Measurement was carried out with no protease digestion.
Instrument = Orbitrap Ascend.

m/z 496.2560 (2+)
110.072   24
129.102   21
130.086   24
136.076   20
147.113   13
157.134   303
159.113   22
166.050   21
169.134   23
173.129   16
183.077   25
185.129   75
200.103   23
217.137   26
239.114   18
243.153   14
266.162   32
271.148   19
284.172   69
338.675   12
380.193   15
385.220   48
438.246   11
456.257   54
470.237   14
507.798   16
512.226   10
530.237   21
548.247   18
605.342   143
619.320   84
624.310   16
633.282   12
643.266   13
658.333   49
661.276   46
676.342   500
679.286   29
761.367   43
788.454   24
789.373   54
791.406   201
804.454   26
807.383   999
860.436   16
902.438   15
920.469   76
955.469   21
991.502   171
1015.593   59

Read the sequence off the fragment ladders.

The precursor at m/z 496.2560 with charge 2+ has a neutral mass of 990.497 Da.

From the C-terminus, the y series, with water plus one proton (19.018) as its origin:
y1 147.113: +128.095 = K
y2 284.172: +137.059 = H
y3 385.220: +101.048 = T
y4 456.257: +71.037 = A
y5 619.320: +163.063 = Y
y6 676.342: +57.022 = G
y7 807.383: +131.041 = M
y8 920.469: +113.086 = L/I
Whole peptide (MH+) minus the last y ion: 71.04 = A

The peptide that matches is ALMGYATHK, with a calculated mass of 990.496 Da. These steps cannot tell L from I.

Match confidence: 99%
Marked peaks:
- immonium H, 110.072
- y1-H2O, 129.102
- y1-NH3, 130.086
- immonium Y, 136.076
- y1, 147.113
- a2, 157.134
- b2, 185.129
- int TH, 239.114
- y2-H2O, 266.162
- y2, 284.172
- y6++, 338.675
- y3, 385.220
- y4-H2O, 438.246
- y4, 456.257
- y5, 619.320
- y6-H2O, 658.333
- y6, 676.342
- y7-H2O, 789.373
- y7, 807.383
- y8, 920.469
- parent, 991.502